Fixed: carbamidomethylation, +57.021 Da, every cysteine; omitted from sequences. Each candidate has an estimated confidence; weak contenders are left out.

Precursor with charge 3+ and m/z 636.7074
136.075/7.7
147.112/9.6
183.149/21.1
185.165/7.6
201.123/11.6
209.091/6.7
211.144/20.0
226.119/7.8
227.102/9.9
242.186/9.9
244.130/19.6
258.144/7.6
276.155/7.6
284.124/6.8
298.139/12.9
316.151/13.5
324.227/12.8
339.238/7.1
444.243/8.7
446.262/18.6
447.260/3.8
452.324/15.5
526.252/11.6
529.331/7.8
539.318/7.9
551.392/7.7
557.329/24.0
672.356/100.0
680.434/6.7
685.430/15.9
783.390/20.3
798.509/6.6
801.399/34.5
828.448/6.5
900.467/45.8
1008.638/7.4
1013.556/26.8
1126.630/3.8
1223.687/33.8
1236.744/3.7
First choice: KDTVIKPLLVEPEGLEK
Reliability: very strong, 99%
Theoretical neutral mass: 1907.0979 Da | Mass error: +1.3 ppm | Intensity explained: 91% | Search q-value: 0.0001 | Protein match: Alpha-2-macroglobulin (A2M, P01023) | Position in protein: 896-912 | Species: Homo sapiens
Peak labels: 147.112 (y1); 183.149 (int. PL-CO); 201.123 (int. TV); 211.144 (int. PL); 226.119 (b2-H2O); 227.102 (b2-NH3); 242.186 (int. IK); 244.130 (b2); 258.144 (y2-H2O); 276.155 (y2); 284.124 (int. PEG); 298.139 (int. DTV-H2O); 316.151 (int. DTV); 324.227 (int. PLL); 339.238 (int. IKP); 444.243 (b4); 446.262 (y4); 452.324 (int. IKPL); 526.252 (int. PEGLE); 529.331 (a5); 539.318 (b5-H2O); 557.329 (b5); 672.356 (y6); 685.430 (b6); 783.390 (y7-H2O); 801.399 (y7); 900.467 (y8); 1008.638 (b9); 1013.556 (y9); 1126.630 (y10); 1223.687 (y11); 1236.744 (b11)

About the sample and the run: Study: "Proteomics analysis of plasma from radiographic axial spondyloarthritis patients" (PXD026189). Organism: Homo sapiens. Experimental condition: material: depleted plasma; treatment: adalimumab; clinical group: axial spondyloarthritis, non-responder. Enzymatic digestion was performed using trypsin. Tandem mass spectra were obtained on Q Exactive HF.